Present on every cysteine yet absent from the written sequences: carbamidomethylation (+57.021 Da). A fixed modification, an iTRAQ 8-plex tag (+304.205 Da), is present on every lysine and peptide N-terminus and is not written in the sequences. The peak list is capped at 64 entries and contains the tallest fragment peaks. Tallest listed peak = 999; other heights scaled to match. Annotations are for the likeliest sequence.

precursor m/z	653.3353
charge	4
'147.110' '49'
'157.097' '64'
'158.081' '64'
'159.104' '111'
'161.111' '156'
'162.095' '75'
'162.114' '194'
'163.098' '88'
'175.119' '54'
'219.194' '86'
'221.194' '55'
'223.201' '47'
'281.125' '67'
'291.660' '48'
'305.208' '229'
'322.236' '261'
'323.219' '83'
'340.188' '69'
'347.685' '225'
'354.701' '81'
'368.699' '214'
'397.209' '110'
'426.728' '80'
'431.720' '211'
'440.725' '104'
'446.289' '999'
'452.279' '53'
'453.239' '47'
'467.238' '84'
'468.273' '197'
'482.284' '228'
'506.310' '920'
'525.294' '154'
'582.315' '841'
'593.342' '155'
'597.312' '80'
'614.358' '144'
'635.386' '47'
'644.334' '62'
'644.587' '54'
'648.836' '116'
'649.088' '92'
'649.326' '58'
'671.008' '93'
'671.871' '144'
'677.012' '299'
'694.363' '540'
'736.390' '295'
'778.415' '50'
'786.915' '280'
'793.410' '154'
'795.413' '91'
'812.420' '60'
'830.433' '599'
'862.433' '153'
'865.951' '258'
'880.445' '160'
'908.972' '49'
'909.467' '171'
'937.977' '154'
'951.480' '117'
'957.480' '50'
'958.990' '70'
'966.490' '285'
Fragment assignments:
m/z 175.119: y(1)
m/z 347.685: y(6)(2+)
m/z 468.273: b(1)
m/z 482.284: y(4)
m/z 525.294: b(2)
m/z 582.315: b(3)
m/z 597.312: y(5)
m/z 614.358: y(8)(2+)
m/z 648.836: precursor-H2O(4+)
m/z 649.088: precursor-NH3(4+)
m/z 671.871: y(9)(2+)
m/z 677.012: y(17)(3+)
m/z 694.363: y(6)
m/z 736.390: b(5)
m/z 786.915: y(11)(2+)
m/z 793.410: b(6)
m/z 795.413: y(7)
m/z 830.433: y(12)(2+)
m/z 862.433: b(7)-H2O
m/z 865.951: y(13)(2+)
m/z 880.445: b(7)
m/z 909.467: y(14)(2+)
m/z 937.977: y(15)(2+)
m/z 951.480: b(8)
m/z 957.480: y(16)-H2O(2+)
m/z 958.990: b(14)(2+)
m/z 966.490: y(16)(2+)
First choice: YGGPGGSASTEDKTPN(+0.98)GHLR
Probability correct: 98%
Bond coverage: 16 of 19
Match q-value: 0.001
Protein: Plant heme peroxidase family profile domain-containing protein (PHATRDRAFT_47395, B7G386)
Residues: 175-194
Measured neutral mass: 2609.312 Da
Residues whose order the peaks leave open: T10-E11, G17-L19

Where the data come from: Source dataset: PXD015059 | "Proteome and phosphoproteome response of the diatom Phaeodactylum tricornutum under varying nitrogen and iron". The material is from Phaeodactylum tricornutum. Recorded for this sample: material: cells. Digestion protease: trypsin. Instrument of acquisition: LTQ Orbitrap Velos.